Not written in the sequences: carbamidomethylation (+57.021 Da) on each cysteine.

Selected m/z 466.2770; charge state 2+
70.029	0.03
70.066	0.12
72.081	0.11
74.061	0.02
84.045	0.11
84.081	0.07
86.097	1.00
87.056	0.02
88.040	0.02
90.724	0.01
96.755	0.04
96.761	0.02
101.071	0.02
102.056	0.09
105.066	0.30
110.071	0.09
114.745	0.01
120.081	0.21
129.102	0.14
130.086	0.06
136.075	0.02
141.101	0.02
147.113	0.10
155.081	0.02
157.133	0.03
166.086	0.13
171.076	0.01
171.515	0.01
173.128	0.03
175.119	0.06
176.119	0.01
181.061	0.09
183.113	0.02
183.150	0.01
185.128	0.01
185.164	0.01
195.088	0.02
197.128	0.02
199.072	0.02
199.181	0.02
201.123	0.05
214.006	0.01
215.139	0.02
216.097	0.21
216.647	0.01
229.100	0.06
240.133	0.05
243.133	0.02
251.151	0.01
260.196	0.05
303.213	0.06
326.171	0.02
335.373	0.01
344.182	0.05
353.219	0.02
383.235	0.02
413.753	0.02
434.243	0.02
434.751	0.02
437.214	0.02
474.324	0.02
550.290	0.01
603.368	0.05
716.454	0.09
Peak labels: 86.097 Imm-L/I; 216.097 b2; 129.102 y1-H2O; 84.045 Imm-E-H2O; 147.113 y1; 716.454 y6; 102.056 Imm-E; 84.081 Imm-K-NH3; 130.086 y1-NH3; 603.368 y5; 260.196 y2; 344.182 internal-LET; 199.072 b2-NH3; 101.071 Imm-Q; 243.133 internal-LE; 474.324 y4; 197.128 internal-TL-H2O; 413.753 y7-H2O++; 215.139 internal-TL; 74.061 Imm-T; 326.171 internal-LET-H2O
Top candidate: SQLETLLK [high]
Modifications: none | Monoisotopic mass: 930.5386 Da | Intensity explained: 54% | Bond coverage: 5 of 7 | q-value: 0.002 | Source protein: Glycine--tRNA ligase (TRIADDRAFT_33686, B3SD13) | Stretches of unproven order: S1-Q2, T5-L6

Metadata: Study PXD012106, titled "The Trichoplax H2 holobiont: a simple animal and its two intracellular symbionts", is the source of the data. Sample organism: Trichoplax sp. H2. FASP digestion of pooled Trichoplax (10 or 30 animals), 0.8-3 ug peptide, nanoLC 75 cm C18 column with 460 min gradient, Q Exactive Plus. The sample: material: whole animals. Digested with trypsin. Fragmentation = HCD.